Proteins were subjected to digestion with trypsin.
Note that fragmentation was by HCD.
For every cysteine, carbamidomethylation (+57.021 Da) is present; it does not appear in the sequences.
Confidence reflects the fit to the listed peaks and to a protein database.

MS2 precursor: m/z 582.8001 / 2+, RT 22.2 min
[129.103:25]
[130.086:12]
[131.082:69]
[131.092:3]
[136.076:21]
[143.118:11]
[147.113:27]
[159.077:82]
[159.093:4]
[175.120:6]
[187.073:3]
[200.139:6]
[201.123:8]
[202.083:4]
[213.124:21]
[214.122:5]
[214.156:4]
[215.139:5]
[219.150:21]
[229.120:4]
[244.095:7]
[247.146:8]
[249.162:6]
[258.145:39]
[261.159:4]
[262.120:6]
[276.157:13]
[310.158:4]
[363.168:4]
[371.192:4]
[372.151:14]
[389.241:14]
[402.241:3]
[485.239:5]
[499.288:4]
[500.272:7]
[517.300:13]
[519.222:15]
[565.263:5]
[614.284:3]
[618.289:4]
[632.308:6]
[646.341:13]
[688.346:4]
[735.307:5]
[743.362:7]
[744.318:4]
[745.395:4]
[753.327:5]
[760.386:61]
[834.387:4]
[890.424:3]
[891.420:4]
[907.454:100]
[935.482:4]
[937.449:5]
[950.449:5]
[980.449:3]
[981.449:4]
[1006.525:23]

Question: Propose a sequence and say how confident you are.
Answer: SAVFNEQIEK
Confidence: very high, 99%

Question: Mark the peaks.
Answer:
* 129.10 = y1-18
* 130.09 = y1-17
* 131.08 = a2
* 147.11 = y1
* 159.08 = b2
* 219.15 = internal-VF-28
* 244.10 = internal-NE
* 247.15 = internal-VF
* 258.15 = b3
* 262.12 = internal-FN
* 276.16 = y2
* 371.19 = internal-EQI
* 372.15 = internal-NEQ
* 389.24 = y3
* 485.24 = internal-NEQI
* 499.29 = y4-18
* 500.27 = y4-17
* 517.30 = y4
* 519.22 = internal-FNEQ
* 646.34 = y5
* 743.36 = y6-17
* 760.39 = y6
* 890.42 = y7-17
* 891.42 = y7-17 isotope
* 907.45 = y7
* 1006.53 = y8

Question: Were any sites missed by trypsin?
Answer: No missed cleavages.

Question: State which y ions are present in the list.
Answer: y1, y2, y3, y4, y5, y6, y7 and y8.

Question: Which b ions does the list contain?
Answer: b2 and b3.